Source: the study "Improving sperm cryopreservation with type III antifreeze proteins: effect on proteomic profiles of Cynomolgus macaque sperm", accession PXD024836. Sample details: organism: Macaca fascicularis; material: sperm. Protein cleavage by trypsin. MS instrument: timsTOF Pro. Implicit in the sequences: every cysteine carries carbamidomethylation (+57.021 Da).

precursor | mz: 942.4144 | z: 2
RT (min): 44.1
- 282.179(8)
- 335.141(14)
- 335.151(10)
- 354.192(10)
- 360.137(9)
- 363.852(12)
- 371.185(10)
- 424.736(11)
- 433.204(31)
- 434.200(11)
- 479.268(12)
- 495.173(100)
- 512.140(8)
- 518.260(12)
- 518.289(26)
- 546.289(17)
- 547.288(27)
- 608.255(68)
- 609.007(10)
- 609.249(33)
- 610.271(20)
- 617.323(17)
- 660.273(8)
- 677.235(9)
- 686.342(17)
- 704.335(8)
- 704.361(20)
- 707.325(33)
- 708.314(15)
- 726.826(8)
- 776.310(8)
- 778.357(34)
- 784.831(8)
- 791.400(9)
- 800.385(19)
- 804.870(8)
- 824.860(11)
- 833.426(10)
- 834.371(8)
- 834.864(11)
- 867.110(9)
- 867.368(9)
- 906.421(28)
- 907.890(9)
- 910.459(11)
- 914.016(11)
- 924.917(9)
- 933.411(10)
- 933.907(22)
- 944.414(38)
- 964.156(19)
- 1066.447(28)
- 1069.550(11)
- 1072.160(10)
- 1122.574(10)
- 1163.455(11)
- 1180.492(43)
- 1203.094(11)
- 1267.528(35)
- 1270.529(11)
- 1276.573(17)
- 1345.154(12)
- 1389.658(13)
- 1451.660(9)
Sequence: AFVDLASNCQAVICCR
Match probability: 0.90
Modifications: only the fixed ones | Elemental formula: C77H126N24O25S3 | Calculated monoisotopic mass: 1882.8488 Da | Precursor mass error: -18.3 ppm | Share of listed intensity explained: 55% | Backbone bonds with an ion: 11 of 15 | Residues the ladder does not order: A1-D4, C15-R16
Assigned peaks: 335.151 [y2+ +CR], 495.173 [y3+ +C], 608.255 [y4+ +I], 707.325 [y5+ +V], 778.357 [y6+ +A], 906.421 [y7+ +Q], 1066.447 [y8+ +C], 1180.492 [y9+ +N], 1267.528 [y10+ +S], 1451.660 [y12+ +LA], 433.204 [b4+], 546.289 [b5+ +L], 617.323 [b6+ +A], 704.361 [b7+ +S], 1276.573 [b12+], 1389.658 [b13+ +I], 1163.455 [y9-NH3+], 824.860 [y14-NH3++], 686.342 [b7-H2O+], 800.385 [b8-H2O+], 518.289 [a5+], 933.411 [precursor-H2O++], 933.907 [precursor-NH3++]